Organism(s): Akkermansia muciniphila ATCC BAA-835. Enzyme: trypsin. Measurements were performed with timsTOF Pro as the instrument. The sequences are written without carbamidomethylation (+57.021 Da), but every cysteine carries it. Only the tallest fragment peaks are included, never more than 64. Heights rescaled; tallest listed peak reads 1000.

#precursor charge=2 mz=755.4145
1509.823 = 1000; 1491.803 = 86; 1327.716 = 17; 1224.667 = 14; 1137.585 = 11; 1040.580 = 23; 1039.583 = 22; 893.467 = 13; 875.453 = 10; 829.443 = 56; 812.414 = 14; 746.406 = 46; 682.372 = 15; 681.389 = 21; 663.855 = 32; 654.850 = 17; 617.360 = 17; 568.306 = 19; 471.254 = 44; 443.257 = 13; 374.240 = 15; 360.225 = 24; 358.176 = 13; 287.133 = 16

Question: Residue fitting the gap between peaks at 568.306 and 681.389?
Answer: The difference is 113.083, which corresponds to leucine or isoleucine (L/I), residue mass 113.084.

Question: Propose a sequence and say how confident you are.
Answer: ALTGQPLPDKDLNK [confident, 99%]

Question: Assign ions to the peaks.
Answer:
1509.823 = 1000 precursor; 1491.803 = 86 unassigned; 1327.716 = 17 unassigned; 1224.667 = 14 y11; 1137.585 = 11 unassigned; 1040.580 = 23 y9 isotope; 1039.583 = 22 y9; 893.467 = 13 b9; 875.453 = 10 b9-H2O; 829.443 = 56 y7; 812.414 = 14 y7-NH3; 746.406 = 46 precursor-H2O++; 682.372 = 15 b13++; 681.389 = 21 b7; 663.855 = 32 unassigned; 654.850 = 17 y12-NH3++; 617.360 = 17 y5; 568.306 = 19 b6; 471.254 = 44 b5; 443.257 = 13 unassigned; 374.240 = 15 y3; 360.225 = 24 unassigned; 358.176 = 13 unassigned; 287.133 = 16 TGQ internal

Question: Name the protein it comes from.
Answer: Phosphoribosylformylglycinamidine synthase subunit PurL (purL, B2UP02), residues 435 to 448.

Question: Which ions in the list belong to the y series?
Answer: y3, y5, y7, y9 and y11.

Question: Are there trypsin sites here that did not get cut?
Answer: 1, C-terminal to K10.